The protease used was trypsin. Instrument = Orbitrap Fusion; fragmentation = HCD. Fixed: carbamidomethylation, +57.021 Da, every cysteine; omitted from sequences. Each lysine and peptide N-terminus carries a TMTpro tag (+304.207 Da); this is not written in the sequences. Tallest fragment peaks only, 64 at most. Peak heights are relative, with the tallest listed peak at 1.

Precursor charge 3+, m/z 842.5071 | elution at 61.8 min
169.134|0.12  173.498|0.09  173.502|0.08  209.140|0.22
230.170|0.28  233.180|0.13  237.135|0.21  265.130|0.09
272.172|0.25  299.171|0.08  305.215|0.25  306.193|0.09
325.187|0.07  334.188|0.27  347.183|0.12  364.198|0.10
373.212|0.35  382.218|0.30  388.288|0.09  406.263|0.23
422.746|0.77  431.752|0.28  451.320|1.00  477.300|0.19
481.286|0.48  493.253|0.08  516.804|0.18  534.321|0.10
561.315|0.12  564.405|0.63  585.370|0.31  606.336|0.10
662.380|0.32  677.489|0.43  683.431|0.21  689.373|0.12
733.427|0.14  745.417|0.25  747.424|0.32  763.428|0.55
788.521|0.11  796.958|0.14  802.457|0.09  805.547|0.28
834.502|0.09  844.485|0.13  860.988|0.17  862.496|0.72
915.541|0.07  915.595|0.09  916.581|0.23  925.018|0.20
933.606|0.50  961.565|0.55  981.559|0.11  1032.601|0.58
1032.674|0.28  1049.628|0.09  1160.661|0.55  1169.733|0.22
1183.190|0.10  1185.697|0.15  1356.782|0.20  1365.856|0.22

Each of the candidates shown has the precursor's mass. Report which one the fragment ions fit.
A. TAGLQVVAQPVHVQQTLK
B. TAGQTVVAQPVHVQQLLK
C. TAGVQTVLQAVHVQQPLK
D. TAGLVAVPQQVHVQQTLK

Best fit: B
Matched fragment ions of the b and y series: 6 for A, 25 for B, 8 for C and 7 for D.

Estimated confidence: 0.99
Marked peaks:
- y1, 451.320
- b6, 862.496
- y2, 564.405
- b8, 1032.601
- b9, 1160.661
- b5, 763.428
- b7, 961.565
- y5, 933.606
- y3, 677.489
- b4, 662.380
- b12++, 747.424
- y7++, 585.370
- y6, 1032.674
- y4, 805.547
- internal PVH, 334.188
- whole tag, 305.215
- b5-H2O, 745.417
- b1, 406.263
- y5-NH3, 916.581
- y7, 1169.733
- y9, 1365.856
- internal VH-CO, 209.140
- internal VH, 237.135
- y9++, 683.431
- b11, 1356.782
- b15++, 925.018
- b2, 477.300
- b14++, 860.988
- b13++, 796.958
- b6-H2O, 844.485
- internal PVHVQ, 561.315
- internal PVHVQQ, 689.373
- y4-NH3, 788.521
- b16++, 981.559
- b3, 534.321
- a6, 834.502
- internal VAQ, 299.171
- internal HVQQ, 493.253
- internal QPV, 325.187